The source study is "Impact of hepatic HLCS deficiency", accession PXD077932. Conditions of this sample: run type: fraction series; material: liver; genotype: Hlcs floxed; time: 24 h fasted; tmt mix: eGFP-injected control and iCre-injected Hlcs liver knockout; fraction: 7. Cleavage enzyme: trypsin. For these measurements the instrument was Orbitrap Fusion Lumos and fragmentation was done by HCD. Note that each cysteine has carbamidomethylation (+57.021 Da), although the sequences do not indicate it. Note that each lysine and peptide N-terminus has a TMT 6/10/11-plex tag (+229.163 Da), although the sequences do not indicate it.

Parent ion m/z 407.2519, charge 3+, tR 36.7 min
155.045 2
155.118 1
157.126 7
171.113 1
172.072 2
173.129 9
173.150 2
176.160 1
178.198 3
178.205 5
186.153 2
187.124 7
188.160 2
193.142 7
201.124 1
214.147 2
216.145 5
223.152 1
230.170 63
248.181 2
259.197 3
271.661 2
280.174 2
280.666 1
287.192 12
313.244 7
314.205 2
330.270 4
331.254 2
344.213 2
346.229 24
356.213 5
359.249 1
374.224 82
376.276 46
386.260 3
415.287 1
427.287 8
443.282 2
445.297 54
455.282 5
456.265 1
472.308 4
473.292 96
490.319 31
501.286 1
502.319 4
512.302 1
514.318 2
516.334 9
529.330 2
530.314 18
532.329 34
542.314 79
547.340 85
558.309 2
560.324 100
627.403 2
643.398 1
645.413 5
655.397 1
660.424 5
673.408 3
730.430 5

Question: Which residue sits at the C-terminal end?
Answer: It is lysine (K).

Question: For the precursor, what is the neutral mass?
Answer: Mass (neutral) 1218.734 Da, computed as (m/z − 1.00728) × 3.

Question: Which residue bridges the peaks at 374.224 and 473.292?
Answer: Difference 99.068, in line with valine (V) (residue mass 99.068).

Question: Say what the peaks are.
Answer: 376.276 (y1), 490.319 (y2), 547.340 (y3), 660.424 (y4), 287.192 (b1), 374.224 (b2), 473.292 (b3), 560.324 (b4), 673.408 (b5), 730.430 (b6), 359.249 (y1-NH3), 472.308 (y2-H2O), 529.330 (y3-H2O), 530.314 (y3-NH3), 643.398 (y4-NH3), 356.213 (b2-H2O), 455.282 (b3-H2O), 542.314 (b4-H2O), 655.397 (b5-H2O), 259.197 (a1), 346.229 (a2), 445.297 (a3), 532.329 (a4), 645.413 (a5), 171.113 (int(LG)), 172.072 (int(GN)), 173.129 (int(SL-CO)), 201.124 (int(SL)), 230.170 (cleaved tag)

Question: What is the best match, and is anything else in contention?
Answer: GSVSLGNK [0.99]

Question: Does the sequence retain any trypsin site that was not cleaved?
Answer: It has none.